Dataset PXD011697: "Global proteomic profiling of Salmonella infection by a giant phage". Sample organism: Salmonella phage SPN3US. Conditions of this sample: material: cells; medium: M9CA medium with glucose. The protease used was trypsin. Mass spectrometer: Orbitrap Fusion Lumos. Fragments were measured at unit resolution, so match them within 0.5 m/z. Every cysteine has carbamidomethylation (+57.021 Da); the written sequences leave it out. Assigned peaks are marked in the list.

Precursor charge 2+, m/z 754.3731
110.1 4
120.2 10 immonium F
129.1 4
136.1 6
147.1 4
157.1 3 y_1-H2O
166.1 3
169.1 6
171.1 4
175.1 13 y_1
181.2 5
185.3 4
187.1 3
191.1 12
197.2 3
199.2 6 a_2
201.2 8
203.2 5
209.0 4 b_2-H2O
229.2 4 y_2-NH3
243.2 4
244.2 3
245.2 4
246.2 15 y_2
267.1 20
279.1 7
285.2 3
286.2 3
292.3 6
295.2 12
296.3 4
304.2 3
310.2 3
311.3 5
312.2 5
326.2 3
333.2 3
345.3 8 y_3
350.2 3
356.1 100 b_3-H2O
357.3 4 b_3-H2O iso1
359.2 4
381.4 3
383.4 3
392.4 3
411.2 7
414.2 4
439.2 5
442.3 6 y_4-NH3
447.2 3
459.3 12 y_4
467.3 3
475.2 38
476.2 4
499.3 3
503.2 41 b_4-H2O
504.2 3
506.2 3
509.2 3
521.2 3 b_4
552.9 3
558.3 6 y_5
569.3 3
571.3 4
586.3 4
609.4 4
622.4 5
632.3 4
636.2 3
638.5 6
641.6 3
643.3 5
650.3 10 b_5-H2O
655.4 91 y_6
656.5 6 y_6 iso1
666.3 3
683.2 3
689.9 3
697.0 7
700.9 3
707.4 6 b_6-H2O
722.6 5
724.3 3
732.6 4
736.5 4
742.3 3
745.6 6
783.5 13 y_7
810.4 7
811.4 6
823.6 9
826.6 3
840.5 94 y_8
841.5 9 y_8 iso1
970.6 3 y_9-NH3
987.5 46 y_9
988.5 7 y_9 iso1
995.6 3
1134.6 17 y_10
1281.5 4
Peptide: EPM[Oxidation]FFGQPVNVAR 0.99
Modified residues: oxidation on M3; Formula: C68H102N18O19S; Monoisotopic mass: 1506.7289 Da; Intensity explained: 59%; Cleavages seen: 10 of 12; Neutral mass: 1506.732 Da; Residues whose order the peaks leave open: E1-M3